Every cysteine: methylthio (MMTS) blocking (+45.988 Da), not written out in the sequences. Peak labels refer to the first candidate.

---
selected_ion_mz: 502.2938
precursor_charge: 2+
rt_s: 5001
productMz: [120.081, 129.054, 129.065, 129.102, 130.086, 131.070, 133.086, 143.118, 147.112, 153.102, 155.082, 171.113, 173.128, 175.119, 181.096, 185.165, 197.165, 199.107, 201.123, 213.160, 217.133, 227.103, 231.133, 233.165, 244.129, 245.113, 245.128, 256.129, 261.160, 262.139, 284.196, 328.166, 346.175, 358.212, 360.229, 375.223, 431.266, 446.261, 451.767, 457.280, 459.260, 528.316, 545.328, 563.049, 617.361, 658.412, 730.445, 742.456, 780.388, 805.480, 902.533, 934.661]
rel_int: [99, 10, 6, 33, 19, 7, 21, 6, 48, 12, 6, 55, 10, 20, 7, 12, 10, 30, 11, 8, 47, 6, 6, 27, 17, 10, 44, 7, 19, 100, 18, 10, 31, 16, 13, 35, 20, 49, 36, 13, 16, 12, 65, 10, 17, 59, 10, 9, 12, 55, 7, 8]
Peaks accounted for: y1 +K 147.11, y2 +N[+0.9840] 262.14, y3 +L 375.22, y4 +A 446.26, y5 +V 545.33, y6 +I 658.41, y7 +F 805.48, y8 +P 902.53, y8²⁺ 451.77, b2 +TP 199.11, b3 +F 346.18, b4 +I 459.26, y1-H2O 129.10, y1-NH3 130.09, y2-H2O 244.13, y2-NH3 245.11, b2-H2O 181.10, b3-H2O 328.17, a2 171.11, a4 431.27, int IV-CO 185.17, int IV 213.16, int PF-CO 217.13, int FI-CO 233.17, int PF 245.13, int FI 261.16, int IVA 284.20, int PFI 358.21, int FIV 360.23, int PFIV 457.28, int PFIVA 528.32, imm F 120.08
Peptide call: TPFIVALN[+0.9840]K, probability 99%
Mods: deamidation on N8; Elemental formula: C48H78N10O13; Calculated mass: 1002.5750 Da; Precursor mass error: -1.9 ppm; Observed mass: 1002.573 Da

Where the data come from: The sample comes from Marchantia polymorpha. For digestion, trypsin was used. Note that the data were acquired on Orbitrap Exploris 480 with HCD fragmentation.